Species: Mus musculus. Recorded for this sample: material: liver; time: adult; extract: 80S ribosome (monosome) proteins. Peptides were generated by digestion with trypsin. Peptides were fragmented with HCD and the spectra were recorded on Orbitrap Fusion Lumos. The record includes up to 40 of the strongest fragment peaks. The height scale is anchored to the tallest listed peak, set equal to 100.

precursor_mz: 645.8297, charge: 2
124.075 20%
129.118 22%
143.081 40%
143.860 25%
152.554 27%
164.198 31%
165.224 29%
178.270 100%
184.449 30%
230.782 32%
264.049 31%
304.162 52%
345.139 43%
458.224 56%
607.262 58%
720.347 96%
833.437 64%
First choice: [Carbamyl]-VSDLLLSTDER (confidence 0.90)
Mods: carbamylation on the N-terminus | Molecular formula: C53H91N15O22 | Calculated mass: 1289.6463 Da | Mass error: -1.1 ppm | Share of listed intensity explained: 54% | Backbone bonds with an ion: 6 of 10 | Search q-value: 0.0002 | Protein match: Fatty acid synthase (Fasn, P19096) | Position in protein: 534-544 | Measured neutral mass: 1289.645 Da
Labelled peaks: 143.081 = b1, 304.162 = y2, 345.139 = b3, 458.224 = b4, 607.262 = y5, 720.347 = y6, 833.437 = y7